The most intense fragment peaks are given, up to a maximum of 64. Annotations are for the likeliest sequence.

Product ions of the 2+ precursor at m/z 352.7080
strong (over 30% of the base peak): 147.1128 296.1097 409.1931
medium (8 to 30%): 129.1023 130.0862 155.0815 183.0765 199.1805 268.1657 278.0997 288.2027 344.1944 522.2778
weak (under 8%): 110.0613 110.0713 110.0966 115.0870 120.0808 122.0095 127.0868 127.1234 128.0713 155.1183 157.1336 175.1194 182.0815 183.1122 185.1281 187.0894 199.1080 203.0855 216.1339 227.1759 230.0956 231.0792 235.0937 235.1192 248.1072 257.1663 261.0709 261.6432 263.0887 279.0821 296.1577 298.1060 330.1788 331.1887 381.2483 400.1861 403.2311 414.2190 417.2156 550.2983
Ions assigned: none made
Candidates: unknown

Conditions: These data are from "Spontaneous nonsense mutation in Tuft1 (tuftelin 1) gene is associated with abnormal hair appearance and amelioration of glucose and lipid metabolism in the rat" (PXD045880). Sample species: Rattus norvegicus. Sample details: strain: BXH6 recombinant inbred; material: liver; genotype: Tuft1 nonsense mutant. The peptides come from proteins digested with trypsin. The mass spectrometer used was Orbitrap Exploris 480, with HCD as the fragmentation method.